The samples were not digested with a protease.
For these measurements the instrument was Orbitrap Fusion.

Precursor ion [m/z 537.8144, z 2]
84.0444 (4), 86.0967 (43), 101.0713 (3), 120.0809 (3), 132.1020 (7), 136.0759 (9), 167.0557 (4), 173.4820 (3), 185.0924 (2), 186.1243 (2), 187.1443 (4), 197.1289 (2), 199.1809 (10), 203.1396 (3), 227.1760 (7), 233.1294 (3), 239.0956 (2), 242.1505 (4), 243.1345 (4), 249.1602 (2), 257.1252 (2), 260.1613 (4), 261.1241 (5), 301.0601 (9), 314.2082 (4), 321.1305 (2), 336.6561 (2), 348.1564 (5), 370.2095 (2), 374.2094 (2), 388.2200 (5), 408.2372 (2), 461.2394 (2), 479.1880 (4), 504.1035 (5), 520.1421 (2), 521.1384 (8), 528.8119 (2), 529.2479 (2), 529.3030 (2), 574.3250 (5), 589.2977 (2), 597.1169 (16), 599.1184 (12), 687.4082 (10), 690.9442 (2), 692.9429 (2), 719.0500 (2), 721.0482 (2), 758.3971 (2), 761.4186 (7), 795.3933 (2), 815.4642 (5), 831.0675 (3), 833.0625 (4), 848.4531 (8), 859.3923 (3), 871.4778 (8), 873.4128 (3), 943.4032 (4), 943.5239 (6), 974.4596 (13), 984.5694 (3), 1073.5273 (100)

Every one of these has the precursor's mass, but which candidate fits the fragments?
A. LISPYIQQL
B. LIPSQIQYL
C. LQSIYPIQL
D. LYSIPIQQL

Answer: A

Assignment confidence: near certain, 99%
Annotated peaks:
| m/z | ion |
|---|---|
| 132.1020 | y1 +L |
| 260.1613 | y2 +Q |
| 388.2200 | y3 +Q |
| 761.4186 | y6 +PYI |
| 848.4531 | y7 +S |
| 227.1760 | b2 +LI |
| 314.2082 | b3 +S |
| 574.3250 | b5 +PY |
| 687.4082 | b6 +I |
| 815.4642 | b7 +Q |
| 943.5239 | b8 +Q |
| 242.1505 | y2-H2O |
| 243.1345 | y2-NH3 |
| 370.2095 | y3-H2O |
| 199.1809 | a2 |
| 528.8119 | prec-H2O++ |
| 529.3030 | prec-NH3++ |
| 348.1564 | internal SPY |
| 374.2094 | internal PYI |
| 461.2394 | internal ISPY |
| 84.0444 | imm(Q-NH3) |
| 86.0967 | imm(L/I) |
| 101.0713 | imm(Q) |
| 136.0759 | imm(Y) |